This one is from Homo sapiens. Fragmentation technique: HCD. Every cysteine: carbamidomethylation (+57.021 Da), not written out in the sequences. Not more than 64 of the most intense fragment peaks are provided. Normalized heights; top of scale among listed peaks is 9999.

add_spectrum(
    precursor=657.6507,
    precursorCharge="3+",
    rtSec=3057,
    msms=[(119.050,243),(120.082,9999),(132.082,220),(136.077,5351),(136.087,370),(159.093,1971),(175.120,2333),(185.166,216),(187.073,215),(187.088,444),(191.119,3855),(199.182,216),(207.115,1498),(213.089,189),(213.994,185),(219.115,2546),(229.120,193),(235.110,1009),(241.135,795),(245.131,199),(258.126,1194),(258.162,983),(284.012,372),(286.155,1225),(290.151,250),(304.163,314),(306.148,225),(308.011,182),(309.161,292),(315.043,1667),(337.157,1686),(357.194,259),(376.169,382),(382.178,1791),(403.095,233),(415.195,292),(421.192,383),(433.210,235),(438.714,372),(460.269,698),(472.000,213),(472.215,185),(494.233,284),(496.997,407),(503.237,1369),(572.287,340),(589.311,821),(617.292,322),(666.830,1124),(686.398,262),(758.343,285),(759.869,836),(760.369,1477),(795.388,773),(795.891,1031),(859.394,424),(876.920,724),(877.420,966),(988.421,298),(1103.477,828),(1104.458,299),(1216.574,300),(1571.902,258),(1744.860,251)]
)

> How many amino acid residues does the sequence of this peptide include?
16 residues.

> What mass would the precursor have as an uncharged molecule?
Mass (neutral) 1969.930 Da, computed as (m/z − 1.00728) × 3.

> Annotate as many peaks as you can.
{"y1 +R": 175.120, "y2 +E": 304.163, "y3 +R": 460.269, "y4 +E": 589.311, "y7 2+ +TGE": 438.714, "y8 2+ +E": 503.237, "y10 2+ +LD": 617.292, "y11 2+ +V": 666.830, "y12 2+ +W": 759.869, "y13 2+ +A": 795.388, "y14 2+ +Y": 876.920, "b2 +FA": 219.115, "b3 +Y": 382.178, "y2-H2O": 286.155, "y4-NH3": 572.287, "y6-NH3": 758.343, "y7-NH3": 859.394, "y8-H2O 2+": 494.233, "y9-NH3": 1103.477, "a2": 191.119, "internal GE": 187.073, "internal AY-CO": 207.115, "internal LD": 229.120, "internal AY": 235.110, "internal AW": 258.126, "internal AYA": 306.148, "internal AWV": 357.194, "internal EER": 415.195, "internal YAW": 421.192, "internal GEER": 472.215, "imm F": 120.082, "imm Y": 136.077, "imm W": 159.093, "y12 2+ isotope": 760.369, "y13 2+ isotope": 795.891, "y14 2+ isotope": 877.420}

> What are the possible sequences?
1. FAYAWVLDETGEERER (high, 99%)

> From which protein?
HBS1-like protein (HBS1L, Q9Y450), residues 307 to 322.